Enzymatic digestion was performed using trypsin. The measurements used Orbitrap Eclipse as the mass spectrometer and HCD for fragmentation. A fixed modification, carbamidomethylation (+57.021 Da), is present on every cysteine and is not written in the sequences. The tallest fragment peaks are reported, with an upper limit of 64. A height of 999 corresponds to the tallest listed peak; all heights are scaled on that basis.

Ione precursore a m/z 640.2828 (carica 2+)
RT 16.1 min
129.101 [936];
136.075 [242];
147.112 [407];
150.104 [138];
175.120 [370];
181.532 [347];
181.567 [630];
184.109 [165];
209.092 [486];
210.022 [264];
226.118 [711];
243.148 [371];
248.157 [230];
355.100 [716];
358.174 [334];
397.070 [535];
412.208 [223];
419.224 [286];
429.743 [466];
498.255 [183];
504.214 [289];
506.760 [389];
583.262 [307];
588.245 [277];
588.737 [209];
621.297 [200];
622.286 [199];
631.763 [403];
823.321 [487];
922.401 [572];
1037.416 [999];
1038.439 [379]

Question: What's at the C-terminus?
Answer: Lysine, written K.

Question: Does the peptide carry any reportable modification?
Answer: None to report.

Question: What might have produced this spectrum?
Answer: NKDVCDEGNTK
Chance of being right: 99%
Other contenders: n/a

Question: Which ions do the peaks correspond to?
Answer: 1037.416: y9; 129.101: y1-H2O; 226.118: b2-NH3; 922.401: y8; 823.321: y7; 147.112: y1; 631.763: parent-NH3++; 243.148: b2; 358.174: b3; 583.262: y10++; 419.224: y4; 248.157: y2